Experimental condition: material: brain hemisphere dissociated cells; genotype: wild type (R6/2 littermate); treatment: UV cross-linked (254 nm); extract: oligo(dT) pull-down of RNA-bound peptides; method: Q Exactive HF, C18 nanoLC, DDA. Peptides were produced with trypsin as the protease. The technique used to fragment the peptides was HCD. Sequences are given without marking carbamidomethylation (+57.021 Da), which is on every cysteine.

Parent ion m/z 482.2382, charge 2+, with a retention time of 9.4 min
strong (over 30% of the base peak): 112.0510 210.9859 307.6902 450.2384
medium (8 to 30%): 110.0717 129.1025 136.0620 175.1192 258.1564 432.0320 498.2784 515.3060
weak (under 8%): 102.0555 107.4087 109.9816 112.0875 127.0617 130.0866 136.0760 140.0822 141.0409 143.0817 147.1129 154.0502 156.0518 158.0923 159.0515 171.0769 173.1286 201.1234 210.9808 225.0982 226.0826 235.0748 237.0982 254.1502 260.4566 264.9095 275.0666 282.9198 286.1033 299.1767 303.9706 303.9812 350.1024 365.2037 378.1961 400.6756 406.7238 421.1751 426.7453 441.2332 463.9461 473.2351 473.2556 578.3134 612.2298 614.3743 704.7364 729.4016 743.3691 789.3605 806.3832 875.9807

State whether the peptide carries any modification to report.
Yes, the following: oxidation on M2.

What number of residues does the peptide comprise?
8 residues in total.

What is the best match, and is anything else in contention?
SM(ox)DVPSRR 95%

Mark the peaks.
imm(R-NH3) = 112.0875; y(1)-NH3 = 158.0923; b(2)-CH4SO = 171.0769; y(1) = 175.1192; b(2) = 235.0748; y(4) 2+ = 258.1564; b(3)-CH4SO = 286.1033; y(5)-NH3 2+ = 299.1767; y(5) 2+ = 307.6902; b(3) = 350.1024; y(6) 2+ = 365.2037; precursor-CH4SO 2+ = 450.2384; precursor-H2O 2+ = 473.2351; y(4)-NH3 = 498.2784; y(4) = 515.3060; y(5) = 614.3743; y(6) = 729.4016; b(7) = 789.3605

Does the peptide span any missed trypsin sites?
The peptide has 1, after R7.

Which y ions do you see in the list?
y1, y4, y5 and y6.

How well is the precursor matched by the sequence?
With a calculated m/z of 482.2375, the error comes to +1.5 ppm.

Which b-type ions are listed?
b2, b3 and b7.